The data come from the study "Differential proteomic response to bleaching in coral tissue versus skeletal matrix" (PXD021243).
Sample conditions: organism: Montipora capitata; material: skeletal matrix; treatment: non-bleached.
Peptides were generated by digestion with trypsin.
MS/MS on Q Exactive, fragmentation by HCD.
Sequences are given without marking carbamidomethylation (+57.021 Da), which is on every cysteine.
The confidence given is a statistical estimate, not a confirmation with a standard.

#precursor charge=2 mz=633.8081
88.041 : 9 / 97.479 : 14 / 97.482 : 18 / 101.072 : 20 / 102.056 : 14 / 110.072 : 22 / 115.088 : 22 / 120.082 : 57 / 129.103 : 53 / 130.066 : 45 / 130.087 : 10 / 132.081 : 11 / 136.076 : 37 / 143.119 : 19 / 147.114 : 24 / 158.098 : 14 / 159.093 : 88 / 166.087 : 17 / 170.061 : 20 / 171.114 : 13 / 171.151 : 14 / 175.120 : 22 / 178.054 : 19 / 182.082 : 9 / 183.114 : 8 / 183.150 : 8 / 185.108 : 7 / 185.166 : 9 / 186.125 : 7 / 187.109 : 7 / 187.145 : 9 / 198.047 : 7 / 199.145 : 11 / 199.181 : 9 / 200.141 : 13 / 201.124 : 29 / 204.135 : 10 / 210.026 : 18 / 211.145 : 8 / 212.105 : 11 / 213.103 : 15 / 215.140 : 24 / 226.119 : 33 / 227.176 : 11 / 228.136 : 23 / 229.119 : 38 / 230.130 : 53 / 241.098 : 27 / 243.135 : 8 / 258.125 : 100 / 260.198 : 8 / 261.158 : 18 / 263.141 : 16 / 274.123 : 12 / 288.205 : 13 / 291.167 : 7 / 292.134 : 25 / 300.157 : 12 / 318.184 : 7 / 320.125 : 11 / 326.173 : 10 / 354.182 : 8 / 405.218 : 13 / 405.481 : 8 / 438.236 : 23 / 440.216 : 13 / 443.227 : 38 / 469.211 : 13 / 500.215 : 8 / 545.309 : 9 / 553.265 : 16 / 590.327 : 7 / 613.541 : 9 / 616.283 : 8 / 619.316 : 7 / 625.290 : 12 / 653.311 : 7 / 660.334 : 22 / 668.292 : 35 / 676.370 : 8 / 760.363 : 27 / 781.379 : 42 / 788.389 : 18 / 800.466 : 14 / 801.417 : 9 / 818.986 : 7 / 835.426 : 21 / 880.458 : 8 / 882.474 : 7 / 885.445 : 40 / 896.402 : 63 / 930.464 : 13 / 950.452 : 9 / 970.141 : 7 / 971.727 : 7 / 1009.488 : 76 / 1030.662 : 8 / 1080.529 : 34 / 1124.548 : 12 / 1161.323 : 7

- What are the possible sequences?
  WALDLDDFSGK
Match confidence: confident

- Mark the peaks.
  88.04 → D immonium
120.08 → F immonium
129.10 → y1-H2O
130.09 → y1-NH3
147.11 → y1
159.09 → W immonium
186.13 → y2-H2O
187.11 → y2-NH3
204.14 → y2
230.13 → a2
258.13 → b2
291.17 → y3
300.16 → int ALD
438.24 → y4
553.27 → y5
625.29 → prec-NH3 2+
668.29 → y6
781.38 → y7
896.40 → y8
1009.49 → y9
1080.53 → y10

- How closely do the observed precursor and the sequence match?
  The theoretical m/z is 633.8037, which gives an error of +7.0 ppm.

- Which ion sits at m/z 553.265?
  Identity of m/z 553.265: y5 - the last 5 residues (DFSGK), charge 1+.